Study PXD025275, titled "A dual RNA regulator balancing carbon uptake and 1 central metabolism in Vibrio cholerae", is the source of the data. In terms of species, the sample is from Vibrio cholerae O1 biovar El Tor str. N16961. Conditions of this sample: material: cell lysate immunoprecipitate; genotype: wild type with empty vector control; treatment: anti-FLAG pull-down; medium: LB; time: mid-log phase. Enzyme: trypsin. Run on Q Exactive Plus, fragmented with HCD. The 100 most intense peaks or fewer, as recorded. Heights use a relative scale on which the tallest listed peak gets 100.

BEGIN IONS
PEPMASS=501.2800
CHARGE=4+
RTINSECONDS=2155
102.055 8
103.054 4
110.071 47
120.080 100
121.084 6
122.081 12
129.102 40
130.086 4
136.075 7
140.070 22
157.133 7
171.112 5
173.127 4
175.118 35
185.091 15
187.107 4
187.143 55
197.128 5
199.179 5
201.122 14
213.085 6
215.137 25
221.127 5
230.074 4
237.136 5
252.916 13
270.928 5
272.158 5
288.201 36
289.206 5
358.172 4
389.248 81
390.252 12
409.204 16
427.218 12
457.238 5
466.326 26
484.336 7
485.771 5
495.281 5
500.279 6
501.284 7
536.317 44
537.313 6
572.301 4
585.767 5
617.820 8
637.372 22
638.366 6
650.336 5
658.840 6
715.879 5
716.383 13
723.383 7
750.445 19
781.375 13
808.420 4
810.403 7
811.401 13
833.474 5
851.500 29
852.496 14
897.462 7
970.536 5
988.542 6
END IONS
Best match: ETLTLKNDVHTLTFTLR
How sure: 0.99
Modifications: none; Theoretical neutral mass: 2001.0895 Da; Precursor mass error: +0.7 ppm; Share of listed intensity explained: 64%; Bond coverage: 8 of 16; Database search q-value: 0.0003; Observed mass: 2001.091 Da; Residues the ladder does not order: E1-K6, N7-V9, L12-T13
Fragment annotation:
- 175.12: y1
- 288.20: y2
- 389.25: y3
- 536.32: y4
- 750.45: y6
- 851.50: y7
- 988.54: y8
- 658.84: y11^2
- 572.30: b15^3
- 833.47: y7-H2O
- 970.54: y8-H2O
- 485.77: y8-H2O^2
- 650.34: y11-NH3^2
- 213.09: b2-H2O
- 427.22: b4-H2O
- 897.46: b8-H2O
- 617.82: b11-H2O^2
- 102.06: a1
- 187.14: int. TL-CO
- 197.13: int. TL-H2O
- 215.14: int. TL
- 230.07: int. ND
- 358.17: int. KND
- 457.24: int. KNDV
- 110.07: imm(H)
- 120.08: imm(F)
- 121.08: imm(F)+i
- 289.21: y2+i
- 390.25: y3+i
- 852.50: y7+i